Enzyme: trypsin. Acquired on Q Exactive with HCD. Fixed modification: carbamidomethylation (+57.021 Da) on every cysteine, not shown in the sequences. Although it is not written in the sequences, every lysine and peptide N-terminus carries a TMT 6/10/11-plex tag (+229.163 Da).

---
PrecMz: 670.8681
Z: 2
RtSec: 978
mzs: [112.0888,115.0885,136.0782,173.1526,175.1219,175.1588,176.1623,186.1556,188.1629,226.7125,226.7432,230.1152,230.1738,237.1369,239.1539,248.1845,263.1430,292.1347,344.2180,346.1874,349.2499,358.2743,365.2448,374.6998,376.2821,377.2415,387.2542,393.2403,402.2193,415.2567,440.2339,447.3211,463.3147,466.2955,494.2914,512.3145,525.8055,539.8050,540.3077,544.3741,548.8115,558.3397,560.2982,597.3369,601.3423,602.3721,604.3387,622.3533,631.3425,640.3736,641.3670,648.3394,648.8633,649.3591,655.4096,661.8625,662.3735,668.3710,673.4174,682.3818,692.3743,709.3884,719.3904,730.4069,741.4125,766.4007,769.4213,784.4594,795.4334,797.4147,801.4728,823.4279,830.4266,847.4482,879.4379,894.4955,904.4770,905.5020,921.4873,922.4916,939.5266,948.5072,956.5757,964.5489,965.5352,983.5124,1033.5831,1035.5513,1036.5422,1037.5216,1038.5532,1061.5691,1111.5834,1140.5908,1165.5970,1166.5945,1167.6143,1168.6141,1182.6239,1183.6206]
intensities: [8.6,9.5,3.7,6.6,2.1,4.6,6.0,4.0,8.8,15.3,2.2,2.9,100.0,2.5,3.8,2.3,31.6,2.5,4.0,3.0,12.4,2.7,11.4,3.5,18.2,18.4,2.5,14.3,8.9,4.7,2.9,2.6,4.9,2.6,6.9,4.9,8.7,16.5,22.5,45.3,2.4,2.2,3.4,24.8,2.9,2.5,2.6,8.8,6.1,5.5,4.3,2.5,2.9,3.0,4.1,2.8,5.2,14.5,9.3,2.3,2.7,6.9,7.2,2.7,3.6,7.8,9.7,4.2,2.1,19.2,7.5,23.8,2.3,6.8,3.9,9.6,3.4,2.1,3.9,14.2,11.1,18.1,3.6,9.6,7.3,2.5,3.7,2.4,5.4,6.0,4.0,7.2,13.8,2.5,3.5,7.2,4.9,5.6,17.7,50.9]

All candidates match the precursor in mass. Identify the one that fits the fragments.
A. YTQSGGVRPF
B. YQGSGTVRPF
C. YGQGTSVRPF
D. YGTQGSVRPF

A
Matching the b and y ions to the spectrum gives 12 for A, 6 for B, 6 for C and 7 for D.

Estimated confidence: very high
Explained peaks: 112.0888 immonium R-NH3; 136.0782 immonium Y; 230.1738 whole tag; 263.1430 y2; 365.2448 a1; 393.2403 b1; 402.2193 y3-NH3; 466.2955 a2; 494.2914 b2; 539.8050 b8++; 604.3387 b3-H2O; 622.3533 b3; 661.8625 precursor-H2O++; 662.3735 precursor-NH3++; 692.3743 b4-NH3; 709.3884 b4; 719.3904 y7; 766.4007 b5; 795.4334 a6; 823.4279 b6; 830.4266 y8-NH3; 847.4482 y8; 894.4955 a7; 904.4770 b7-H2O; 922.4916 b7; 948.5072 y9; 1061.5691 b8-NH3